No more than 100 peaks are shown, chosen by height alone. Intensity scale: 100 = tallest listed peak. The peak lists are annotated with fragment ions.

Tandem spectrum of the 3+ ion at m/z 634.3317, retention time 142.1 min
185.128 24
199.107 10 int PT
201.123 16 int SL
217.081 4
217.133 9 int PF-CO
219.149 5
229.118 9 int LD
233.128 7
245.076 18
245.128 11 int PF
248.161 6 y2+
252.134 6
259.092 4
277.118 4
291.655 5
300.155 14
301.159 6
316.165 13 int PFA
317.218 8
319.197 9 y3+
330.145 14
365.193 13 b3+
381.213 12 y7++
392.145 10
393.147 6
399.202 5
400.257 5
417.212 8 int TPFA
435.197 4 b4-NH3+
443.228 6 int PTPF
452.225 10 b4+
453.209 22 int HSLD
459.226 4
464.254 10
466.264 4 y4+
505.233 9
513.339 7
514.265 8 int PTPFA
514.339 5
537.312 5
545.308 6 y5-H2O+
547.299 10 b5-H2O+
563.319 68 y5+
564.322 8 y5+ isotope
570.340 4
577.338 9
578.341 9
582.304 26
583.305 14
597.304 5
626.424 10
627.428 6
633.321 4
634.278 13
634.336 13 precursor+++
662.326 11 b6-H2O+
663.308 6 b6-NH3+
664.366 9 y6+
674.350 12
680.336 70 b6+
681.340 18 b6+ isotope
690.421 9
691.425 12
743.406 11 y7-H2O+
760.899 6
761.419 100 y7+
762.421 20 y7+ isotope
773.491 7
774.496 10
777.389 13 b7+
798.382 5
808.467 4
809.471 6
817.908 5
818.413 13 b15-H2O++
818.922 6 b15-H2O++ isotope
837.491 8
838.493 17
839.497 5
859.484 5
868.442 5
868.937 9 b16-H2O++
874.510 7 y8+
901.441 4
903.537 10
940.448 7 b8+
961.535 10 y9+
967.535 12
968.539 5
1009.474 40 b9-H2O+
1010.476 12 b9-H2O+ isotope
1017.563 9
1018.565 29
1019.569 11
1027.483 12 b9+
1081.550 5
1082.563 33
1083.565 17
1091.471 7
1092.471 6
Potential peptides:
1. NIHSLDPYSIPTPFATK, very strong, 99%
PTMs: none
Precursor error: +0.1 ppm
Intensity explained: 54%
Backbone bonds with an ion: 12 of 16
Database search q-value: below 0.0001
Protein match: magnesium chelatase (bchH-1, Q8KB39)
Location: 883-899
Measured neutral mass: 1899.973 Da
Order not shown by the fragments: N1-H3, L5-D6, T16-K17
Probably co-isolated: ALDEFIIM(+15.99)GIK [z=2] - 185.128 b2+; 300.155 b3+; 317.218 y3+; 464.254 y4+; 577.338 y5+; 690.421 y6+; 837.491 y7+

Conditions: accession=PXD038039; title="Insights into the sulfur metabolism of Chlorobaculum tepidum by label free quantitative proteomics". The sample under study is from Chlorobaculum tepidum TLS. The sample: material: whole cell lysate; time: 40 hours post incubation. The proteins had been digested by trypsin. Fragmented using HCD.